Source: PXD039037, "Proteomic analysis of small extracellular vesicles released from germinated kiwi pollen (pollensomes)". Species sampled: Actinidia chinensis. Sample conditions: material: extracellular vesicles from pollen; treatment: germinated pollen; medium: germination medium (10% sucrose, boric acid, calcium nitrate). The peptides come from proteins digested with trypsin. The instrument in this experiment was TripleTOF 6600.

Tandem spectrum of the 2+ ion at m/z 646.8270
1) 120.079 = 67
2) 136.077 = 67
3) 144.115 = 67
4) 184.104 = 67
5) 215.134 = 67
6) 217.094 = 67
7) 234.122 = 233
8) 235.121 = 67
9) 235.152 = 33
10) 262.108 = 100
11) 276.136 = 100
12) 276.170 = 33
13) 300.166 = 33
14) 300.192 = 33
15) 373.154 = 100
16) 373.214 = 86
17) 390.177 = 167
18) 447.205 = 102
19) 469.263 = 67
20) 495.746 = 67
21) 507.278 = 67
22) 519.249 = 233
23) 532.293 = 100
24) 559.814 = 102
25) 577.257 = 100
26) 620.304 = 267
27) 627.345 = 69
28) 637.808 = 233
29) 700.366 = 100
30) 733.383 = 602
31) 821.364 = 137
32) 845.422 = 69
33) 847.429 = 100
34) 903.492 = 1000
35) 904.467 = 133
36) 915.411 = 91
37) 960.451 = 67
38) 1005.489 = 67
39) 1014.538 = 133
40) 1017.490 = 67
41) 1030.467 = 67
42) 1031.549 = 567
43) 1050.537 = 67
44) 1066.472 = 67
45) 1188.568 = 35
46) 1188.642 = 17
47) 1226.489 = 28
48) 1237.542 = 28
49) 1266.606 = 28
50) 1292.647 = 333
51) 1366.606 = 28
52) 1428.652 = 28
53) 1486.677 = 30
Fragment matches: 276.170 = y2 +TR, 519.249 = y4 +NE, 620.304 = y5 +T, 733.383 = y6 +L, 903.492 = y8 +GI, 1031.549 = y9 +Q, 390.177 = b3 +NFQ, 447.205 = b4 +G, 1017.490 = b9, 1014.538 = y9-NH3, 507.278 = y9-H2O++, 373.154 = b3-NH3, 234.122 = a2, 276.136 = internal-FQ, 120.079 = imm F
Call: NFQGILTNETR (prob. 90%)
Elemental formula: C55H89N17O19; Explained intensity: 56%; Cleavages seen: 7 of 10; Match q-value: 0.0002; Neutral mass: 1291.639 Da